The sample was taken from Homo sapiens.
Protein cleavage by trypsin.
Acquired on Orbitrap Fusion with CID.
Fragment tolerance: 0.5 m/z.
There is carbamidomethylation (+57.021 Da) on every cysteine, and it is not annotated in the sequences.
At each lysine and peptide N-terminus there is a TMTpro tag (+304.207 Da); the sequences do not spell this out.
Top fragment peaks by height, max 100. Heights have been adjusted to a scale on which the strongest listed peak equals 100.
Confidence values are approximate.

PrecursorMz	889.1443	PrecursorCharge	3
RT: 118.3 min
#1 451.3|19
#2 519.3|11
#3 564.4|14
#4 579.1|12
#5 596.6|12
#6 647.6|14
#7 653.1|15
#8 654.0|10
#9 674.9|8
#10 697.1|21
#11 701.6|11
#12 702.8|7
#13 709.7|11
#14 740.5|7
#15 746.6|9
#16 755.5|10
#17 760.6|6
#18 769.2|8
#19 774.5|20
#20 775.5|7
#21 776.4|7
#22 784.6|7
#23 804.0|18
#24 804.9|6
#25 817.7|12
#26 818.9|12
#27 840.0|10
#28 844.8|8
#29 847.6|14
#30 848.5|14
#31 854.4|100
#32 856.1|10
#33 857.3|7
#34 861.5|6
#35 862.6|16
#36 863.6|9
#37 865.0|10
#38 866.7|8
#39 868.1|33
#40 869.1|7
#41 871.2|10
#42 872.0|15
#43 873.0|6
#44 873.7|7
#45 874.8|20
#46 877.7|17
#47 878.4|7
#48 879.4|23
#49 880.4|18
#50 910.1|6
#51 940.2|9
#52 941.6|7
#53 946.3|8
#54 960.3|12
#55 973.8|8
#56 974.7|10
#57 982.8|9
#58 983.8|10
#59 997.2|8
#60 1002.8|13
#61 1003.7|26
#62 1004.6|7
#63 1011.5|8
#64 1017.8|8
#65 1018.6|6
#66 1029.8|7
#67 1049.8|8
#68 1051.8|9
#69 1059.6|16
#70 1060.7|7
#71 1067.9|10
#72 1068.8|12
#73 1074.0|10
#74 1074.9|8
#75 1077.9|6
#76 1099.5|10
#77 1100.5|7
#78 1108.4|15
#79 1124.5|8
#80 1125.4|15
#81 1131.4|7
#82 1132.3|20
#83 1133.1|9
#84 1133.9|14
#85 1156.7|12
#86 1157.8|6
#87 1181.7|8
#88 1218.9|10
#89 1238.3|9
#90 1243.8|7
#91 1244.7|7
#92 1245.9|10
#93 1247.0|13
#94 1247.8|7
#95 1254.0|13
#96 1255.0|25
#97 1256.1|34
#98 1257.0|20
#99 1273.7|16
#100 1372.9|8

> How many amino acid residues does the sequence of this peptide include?
Peptide length = 18 residues.

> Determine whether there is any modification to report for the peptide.
None.

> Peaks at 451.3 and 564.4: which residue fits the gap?
That is a gap of 113.1, so it matches leucine or isoleucine (L/I) (residue mass 113.1).

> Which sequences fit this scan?
  VDINTPDVDVHGPDWHLK | 99%

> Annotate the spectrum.
697.1 is y9^2; 451.3 is y1; 804.0 is y11^2; 1273.7 is b9; 1059.6 is b7; 1108.4 is b17^2; 647.6 is y8^2; 564.4 is y2; 847.6 is b5; 579.1 is y7^2; 1156.7 is y7; 701.6 is y3; 519.3 is b2; 1099.5 is y6; 755.5 is b11^2; 1074.0 is y16^2; 1051.8 is b16^2; 746.6 is b4 or b11-H2O^2; 1017.8 is y15^2; 1372.9 is b10; 1100.5 is y6 iso1; 1060.7 is b7 iso1; 910.1 is y13^2; 1157.8 is y7 iso1; 861.5 is y12^2

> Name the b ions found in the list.
b2, b5, b7, b9, b10, b11, b16 and b17.

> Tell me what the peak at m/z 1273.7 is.
m/z 1273.7 is b9: the first 9 residues (VDINTPDVD), charge 1+.

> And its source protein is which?
Neuroblast differentiation-associated protein AHNAK (AHNAK, Q09666), residues 4762 to 4779.